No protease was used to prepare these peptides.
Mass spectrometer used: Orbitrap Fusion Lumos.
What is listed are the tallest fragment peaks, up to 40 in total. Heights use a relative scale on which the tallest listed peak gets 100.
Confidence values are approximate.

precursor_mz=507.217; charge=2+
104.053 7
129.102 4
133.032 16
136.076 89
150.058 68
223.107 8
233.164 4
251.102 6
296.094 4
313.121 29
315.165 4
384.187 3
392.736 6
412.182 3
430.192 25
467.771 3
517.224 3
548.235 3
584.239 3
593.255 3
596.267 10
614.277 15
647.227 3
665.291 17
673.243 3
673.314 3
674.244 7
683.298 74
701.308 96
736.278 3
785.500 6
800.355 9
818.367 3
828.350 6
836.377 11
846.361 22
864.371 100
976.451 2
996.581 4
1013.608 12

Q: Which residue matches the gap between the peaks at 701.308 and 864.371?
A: Subtraction gives 163.063, which matches the residue mass of tyrosine (Y) (163.063).

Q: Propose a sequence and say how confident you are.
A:
#1 KADDPSSYM [99%]

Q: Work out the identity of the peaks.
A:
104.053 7 M immonium
129.102 4 unknown
133.032 16 unknown
136.076 89 Y immonium
150.058 68 y1
223.107 8 SY-CO internal
233.164 4 unknown
251.102 6 SY internal
296.094 4 unknown
313.121 29 y2
315.165 4 b3
384.187 3 unknown
392.736 6 unknown
412.182 3 b4-H2O
430.192 25 b4
467.771 3 unknown
517.224 3 unknown
548.235 3 unknown
584.239 3 y5
593.255 3 unknown
596.267 10 b6-H2O
614.277 15 b6
647.227 3 unknown
665.291 17 unknown
673.243 3 unknown
673.314 3 a7
674.244 7 unknown
683.298 74 b7-H2O
701.308 96 b7
736.278 3 unknown
785.500 6 unknown
800.355 9 unknown
818.367 3 unknown
828.350 6 unknown
836.377 11 a8
846.361 22 b8-H2O
864.371 100 b8
976.451 2 unknown
996.581 4 unknown
1013.608 12 unknown

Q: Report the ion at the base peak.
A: The m/z 864.371 peak is b8, meaning the first 8 residues (KADDPSSY), charge 1+.

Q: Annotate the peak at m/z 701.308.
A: Ion: b7. m/z: 701.308. Corresponds to the first 7 residues (KADDPSS), charge 1+.

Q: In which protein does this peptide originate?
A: Clathrin heavy chain 1 (CLTC, Q00610), residues 1130 to 1138.